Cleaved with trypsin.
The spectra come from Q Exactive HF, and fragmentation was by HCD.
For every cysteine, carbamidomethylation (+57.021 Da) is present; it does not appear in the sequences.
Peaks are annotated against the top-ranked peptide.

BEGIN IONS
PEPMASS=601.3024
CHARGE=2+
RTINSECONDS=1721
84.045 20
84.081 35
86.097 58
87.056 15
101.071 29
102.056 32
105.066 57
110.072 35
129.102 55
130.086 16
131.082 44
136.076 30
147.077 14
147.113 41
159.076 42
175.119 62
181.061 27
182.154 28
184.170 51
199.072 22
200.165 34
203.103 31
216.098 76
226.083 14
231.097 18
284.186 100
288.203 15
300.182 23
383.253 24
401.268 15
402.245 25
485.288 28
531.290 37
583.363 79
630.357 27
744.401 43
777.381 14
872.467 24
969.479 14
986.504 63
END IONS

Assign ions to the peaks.
216.098 b2
986.504 y8
175.119 y1
86.097 immonium L/I
744.401 y6
531.290 y4
102.056 immonium E
101.071 immonium Q
630.357 y5
402.245 y3
872.467 y7
199.072 b2-NH3
84.045 immonium E-H2O
87.056 immonium N
288.203 y2
969.479 y8-NH3

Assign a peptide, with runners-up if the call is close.
1) SQNQNVENLR (99%)